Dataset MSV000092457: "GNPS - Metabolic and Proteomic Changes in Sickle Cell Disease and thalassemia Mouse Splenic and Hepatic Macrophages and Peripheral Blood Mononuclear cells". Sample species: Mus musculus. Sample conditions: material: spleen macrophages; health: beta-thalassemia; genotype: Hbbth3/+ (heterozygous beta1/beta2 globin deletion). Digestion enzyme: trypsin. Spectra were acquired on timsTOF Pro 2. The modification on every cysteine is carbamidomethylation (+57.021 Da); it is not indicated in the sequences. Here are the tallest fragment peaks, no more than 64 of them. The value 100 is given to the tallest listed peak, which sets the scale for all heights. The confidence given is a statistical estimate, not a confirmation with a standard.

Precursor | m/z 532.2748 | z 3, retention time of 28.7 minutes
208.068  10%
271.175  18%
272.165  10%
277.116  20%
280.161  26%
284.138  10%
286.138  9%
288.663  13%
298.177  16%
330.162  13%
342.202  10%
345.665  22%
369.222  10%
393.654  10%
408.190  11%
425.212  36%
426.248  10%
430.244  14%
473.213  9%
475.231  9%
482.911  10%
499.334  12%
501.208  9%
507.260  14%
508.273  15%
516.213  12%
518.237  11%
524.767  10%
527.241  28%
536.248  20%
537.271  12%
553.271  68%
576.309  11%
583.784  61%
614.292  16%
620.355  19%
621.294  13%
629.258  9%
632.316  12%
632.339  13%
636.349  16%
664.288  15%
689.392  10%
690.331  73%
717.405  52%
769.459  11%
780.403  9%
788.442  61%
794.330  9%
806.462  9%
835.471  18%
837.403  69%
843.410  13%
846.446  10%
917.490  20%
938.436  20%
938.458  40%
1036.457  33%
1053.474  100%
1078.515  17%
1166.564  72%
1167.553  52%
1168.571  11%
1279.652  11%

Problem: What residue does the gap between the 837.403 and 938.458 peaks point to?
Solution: Gap of 101.055 observed, consistent with residue mass 101.048 for threonine (T).

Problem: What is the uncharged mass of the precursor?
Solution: M = (m/z − 1.00728) × 3 = 1593.803 Da.

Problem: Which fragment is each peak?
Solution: b3-H2O (298.177), IID internal (342.202), y5²⁺ (345.665), y3-NH3 (408.190), y3 (425.212), DTFH internal (501.208), y8-H2O²⁺ (518.237), y8²⁺ (527.241), y4-NH3 (536.248), y4 (553.271), y9²⁺ (583.784), y5 (690.331), y6 (837.403), y7 (938.458), y8-NH3 (1036.457), y8 (1053.474), y9 (1166.564), y10 (1279.652)

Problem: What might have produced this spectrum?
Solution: ITTIIDTFHQYSR (very strong)

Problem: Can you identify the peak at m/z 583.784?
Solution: m/z: 583.784 | Ion: y9²⁺ | Description: the last 9 residues (IDTFHQYSR), charge 2+

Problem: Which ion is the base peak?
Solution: The annotation at m/z 1053.474 is y8, which stands for the last 8 residues (DTFHQYSR), charge 1+.